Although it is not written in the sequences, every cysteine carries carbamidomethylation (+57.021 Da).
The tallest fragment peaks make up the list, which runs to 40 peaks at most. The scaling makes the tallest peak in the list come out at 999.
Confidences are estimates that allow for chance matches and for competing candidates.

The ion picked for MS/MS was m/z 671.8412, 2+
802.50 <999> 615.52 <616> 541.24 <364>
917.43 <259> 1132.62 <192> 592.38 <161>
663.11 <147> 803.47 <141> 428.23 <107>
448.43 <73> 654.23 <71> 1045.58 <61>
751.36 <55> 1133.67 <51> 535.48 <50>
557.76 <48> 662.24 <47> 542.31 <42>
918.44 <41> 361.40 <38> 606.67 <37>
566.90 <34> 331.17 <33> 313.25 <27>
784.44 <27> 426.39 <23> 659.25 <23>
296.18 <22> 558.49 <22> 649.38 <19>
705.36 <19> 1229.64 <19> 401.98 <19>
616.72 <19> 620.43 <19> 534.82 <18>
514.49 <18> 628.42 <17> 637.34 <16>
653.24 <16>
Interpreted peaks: {"802.50": "y7", "615.52": "y11++", "541.24": "b5", "917.43": "y8", "1132.62": "y10", "592.38": "y5", "663.11": "p-H2O++", "803.47": "y7 isotope", "448.43": "y3", "1045.58": "y9", "751.36": "b7", "1133.67": "y10 isotope", "535.48": "y4", "542.31": "b5 isotope", "918.44": "y8 isotope", "361.40": "y2", "566.90": "y10++", "784.44": "y7-H2O", "426.39": "b4", "620.43": "b6-H2O"}
Peptide call: LPSQDPIGSSWR (high)
Modifications: none
Precursor error: +0.1 ppm
Cleavages seen: 9 of 11
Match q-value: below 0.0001

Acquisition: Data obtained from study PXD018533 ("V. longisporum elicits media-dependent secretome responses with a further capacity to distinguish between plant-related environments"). Species: Verticillium longisporum. The sample: strain: Vl43; material: culture supernatant (exoproteome); medium: simulated xylem medium; time: 4 days in test medium after 4 days pre-culture. Cleaved with trypsin. Run on LTQ Orbitrap Velos, fragmented with CID. Fragment m/z values are accurate only to about 0.5.